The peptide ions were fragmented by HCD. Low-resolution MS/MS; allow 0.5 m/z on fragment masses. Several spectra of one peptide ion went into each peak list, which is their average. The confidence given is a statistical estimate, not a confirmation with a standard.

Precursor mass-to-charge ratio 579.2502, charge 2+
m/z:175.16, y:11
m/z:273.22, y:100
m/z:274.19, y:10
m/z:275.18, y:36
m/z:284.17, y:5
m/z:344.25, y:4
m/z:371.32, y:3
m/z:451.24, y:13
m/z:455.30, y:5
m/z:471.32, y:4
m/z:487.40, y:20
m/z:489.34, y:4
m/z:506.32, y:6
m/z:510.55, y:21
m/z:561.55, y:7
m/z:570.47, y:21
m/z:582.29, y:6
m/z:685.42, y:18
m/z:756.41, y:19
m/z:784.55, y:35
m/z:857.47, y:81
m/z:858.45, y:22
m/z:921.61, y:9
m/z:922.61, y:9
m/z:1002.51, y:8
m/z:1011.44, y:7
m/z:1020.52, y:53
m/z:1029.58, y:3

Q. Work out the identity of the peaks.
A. 685.42 -> y5, 756.41 -> y6, 857.47 -> y7, 1020.52 -> y8, 1011.44 -> b8, 506.32 -> b8^2+, 1002.51 -> y8-H2O, 284.17 -> b2-NH3, 455.30 -> b4-H2O, 273.22 -> a2, 570.47 -> precursor-H2O^2+, 858.45 -> y7 13C

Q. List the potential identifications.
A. HYTAYDMEK (99%)

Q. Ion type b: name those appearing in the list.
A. b8.

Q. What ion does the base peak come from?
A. That peak, m/z 273.22, is a2: the first 2 residues (HY), charge 1+, minus CO.

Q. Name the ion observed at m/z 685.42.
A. m/z: 685.42 | Ion: y5 | Description: the last 5 residues (YDMEK), charge 1+

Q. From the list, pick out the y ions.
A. y5, y6, y7 and y8.